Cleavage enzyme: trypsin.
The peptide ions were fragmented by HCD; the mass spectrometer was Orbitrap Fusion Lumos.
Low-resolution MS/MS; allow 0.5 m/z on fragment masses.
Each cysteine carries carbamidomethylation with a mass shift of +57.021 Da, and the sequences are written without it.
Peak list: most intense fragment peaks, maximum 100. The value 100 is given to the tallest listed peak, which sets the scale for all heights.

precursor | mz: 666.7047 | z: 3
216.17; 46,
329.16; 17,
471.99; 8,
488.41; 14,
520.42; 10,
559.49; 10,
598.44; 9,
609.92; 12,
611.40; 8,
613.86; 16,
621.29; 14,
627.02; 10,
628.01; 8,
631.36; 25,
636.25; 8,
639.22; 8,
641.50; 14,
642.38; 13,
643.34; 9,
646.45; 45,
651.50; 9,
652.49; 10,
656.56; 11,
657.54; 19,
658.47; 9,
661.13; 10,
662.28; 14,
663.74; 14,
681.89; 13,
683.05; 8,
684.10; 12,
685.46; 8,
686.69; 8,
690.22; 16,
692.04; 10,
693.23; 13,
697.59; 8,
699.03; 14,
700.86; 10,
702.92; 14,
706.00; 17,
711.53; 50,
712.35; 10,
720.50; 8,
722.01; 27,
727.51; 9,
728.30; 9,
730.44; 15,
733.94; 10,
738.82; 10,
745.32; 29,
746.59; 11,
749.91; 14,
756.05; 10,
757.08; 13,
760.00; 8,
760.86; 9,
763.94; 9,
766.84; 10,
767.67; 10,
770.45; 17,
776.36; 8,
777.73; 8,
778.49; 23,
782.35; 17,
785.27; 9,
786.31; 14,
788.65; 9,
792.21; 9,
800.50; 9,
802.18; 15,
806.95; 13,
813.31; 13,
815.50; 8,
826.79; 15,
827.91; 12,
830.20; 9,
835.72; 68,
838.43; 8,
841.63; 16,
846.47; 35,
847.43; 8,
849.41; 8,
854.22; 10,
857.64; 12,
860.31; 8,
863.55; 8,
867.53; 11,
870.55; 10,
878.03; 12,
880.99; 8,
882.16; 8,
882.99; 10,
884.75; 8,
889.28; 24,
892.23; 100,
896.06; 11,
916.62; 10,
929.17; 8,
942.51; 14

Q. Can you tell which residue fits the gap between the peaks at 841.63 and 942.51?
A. The distance between the peaks is 100.88, which fits the residue mass of threonine (T), 101.05.

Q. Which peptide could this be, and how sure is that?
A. SQLNIERTPITVSAAELR - 99%

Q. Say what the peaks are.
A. 892.23 -> y16^2, 835.72 -> y15^2, 711.53 -> b13-H2O^2, 216.17 -> b2, 646.45 -> y6, 846.47 -> y8, 745.32 -> y7, 722.01 -> y13^2, 778.49 -> y14^2, 657.54 -> y12^2, 329.16 -> b3, 841.63 -> b7, 942.51 -> b8, 488.41 -> y4, 756.05 -> b14^2, 559.49 -> y5, 720.50 -> b13^2, 685.46 -> b6, 847.43 -> y8 iso1

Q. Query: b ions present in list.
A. b2, b3, b6, b7, b8, b13 and b14.

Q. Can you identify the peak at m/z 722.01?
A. m/z 722.01 is due to y13^2, that is, the last 13 residues (ERTPITVSAAELR), charge 2+.

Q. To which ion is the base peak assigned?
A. The ion at m/z 892.23 is y16^2, corresponding to the last 16 residues (LNIERTPITVSAAELR), charge 2+.

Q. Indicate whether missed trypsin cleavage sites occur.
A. Yes; the enzyme missed 1, after R7.